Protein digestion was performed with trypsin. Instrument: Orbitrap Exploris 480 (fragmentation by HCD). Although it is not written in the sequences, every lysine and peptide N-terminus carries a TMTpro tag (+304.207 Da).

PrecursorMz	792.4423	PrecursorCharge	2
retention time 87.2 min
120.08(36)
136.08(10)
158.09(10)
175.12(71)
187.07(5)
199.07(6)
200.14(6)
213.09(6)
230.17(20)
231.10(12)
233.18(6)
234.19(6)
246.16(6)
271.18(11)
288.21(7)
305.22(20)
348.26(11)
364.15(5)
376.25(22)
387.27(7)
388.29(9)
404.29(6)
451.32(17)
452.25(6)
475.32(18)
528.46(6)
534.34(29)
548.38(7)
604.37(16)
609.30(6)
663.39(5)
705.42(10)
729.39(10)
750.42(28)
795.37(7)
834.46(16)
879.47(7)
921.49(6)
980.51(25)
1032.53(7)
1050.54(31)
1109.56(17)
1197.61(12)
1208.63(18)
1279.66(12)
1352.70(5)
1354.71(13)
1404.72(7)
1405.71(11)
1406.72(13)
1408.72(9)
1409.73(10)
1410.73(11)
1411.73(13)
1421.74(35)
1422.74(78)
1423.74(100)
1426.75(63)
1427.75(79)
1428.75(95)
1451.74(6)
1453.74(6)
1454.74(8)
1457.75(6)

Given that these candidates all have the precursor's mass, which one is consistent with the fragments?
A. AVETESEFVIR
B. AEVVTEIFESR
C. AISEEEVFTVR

Which one? A, AVETESEFVIR. How many b and y ions does each candidate match? 18 for A, 6 for B and 8 for C.

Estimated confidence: 0.99
Assignments: y(1) 175.12, y(2) 288.21, y(3) 387.27, y(4) 534.34, y(5) 663.39, y(6) 750.42, y(7) 879.47, y(8) 980.51, y(9) 1109.56, y(10) 1208.63, b(1) 376.25, b(2) 475.32, b(3) 604.37, b(4) 705.42, b(5) 834.46, b(6) 921.49, b(7) 1050.54, b(8) 1197.61, y(1)-NH3 158.09, y(2)-NH3 271.18, b(7)-H2O 1032.53, a(1) 348.26, int. SEF 364.15, imm. F 120.08, whole tag 305.22